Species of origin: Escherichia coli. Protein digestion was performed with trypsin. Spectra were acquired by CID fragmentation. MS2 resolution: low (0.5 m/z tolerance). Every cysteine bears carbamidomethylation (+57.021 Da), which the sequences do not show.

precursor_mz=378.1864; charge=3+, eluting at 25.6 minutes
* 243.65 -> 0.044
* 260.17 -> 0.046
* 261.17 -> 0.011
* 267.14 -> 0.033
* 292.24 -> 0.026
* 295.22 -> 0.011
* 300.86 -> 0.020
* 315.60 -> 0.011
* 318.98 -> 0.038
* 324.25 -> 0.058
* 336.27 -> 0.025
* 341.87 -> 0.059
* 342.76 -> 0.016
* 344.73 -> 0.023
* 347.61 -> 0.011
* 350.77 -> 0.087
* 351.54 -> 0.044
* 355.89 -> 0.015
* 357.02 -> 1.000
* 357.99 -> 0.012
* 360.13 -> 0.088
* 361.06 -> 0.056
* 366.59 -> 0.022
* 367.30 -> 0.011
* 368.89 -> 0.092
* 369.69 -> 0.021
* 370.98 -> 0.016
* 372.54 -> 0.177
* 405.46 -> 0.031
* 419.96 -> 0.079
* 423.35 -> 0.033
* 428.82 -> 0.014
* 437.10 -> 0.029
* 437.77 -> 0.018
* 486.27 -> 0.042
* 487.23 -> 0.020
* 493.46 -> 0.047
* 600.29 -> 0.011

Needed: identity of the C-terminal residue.
K, that is, lysine.

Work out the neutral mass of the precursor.
(m/z − 1.00728) × 3 = 1131.537 Da.

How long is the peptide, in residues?
Peptide length = 9 residues.

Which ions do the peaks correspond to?
260.17 -> y2, 486.27 -> y4, 243.65 -> y4(2+), 300.86 -> y5(2+), 419.96 -> y7(2+), 324.25 -> b5(2+), 360.13 -> y6-18(2+)

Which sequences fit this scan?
{"M[+15.9949]FTHNPELK": "very high"}

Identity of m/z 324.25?
m/z 324.25: b5(2+), the first 5 residues (MFTHN), charge 2+.

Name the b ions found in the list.
b5.